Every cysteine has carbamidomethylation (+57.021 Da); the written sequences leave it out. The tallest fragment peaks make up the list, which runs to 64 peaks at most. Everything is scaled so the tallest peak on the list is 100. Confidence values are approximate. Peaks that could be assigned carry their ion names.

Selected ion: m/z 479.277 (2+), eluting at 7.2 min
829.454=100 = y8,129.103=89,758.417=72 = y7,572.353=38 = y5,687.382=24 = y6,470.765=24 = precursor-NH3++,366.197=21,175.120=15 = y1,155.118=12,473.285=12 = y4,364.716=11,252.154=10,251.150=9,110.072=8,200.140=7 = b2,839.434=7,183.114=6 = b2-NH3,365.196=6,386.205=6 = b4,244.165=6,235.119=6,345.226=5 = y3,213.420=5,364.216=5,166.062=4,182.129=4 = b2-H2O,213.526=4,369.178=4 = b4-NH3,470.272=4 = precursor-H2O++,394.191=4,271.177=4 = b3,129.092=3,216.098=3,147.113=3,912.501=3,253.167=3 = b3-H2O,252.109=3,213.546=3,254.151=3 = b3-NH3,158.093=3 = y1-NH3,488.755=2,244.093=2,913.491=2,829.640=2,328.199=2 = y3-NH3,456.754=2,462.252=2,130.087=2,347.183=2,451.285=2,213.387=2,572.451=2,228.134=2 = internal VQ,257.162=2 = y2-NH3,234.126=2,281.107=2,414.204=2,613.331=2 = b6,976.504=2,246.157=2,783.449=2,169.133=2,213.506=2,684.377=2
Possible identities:
1) KAADVQAVR [99%]
Modifications: none; Chemical formula: C40H72N14O13; Theoretical neutral mass: 956.5403 Da; Protein match: Pyruvate kinase PKM isoform X1 (pkma, A0AC58HSQ6); Position in protein: 271-279; Species: Danio rerio

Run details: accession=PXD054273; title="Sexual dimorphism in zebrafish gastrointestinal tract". Sample organism: Danio rerio. Experimental condition: material: gastrointestinal tract. enzyme=trypsin. Setup: Q Exactive HF, HCD.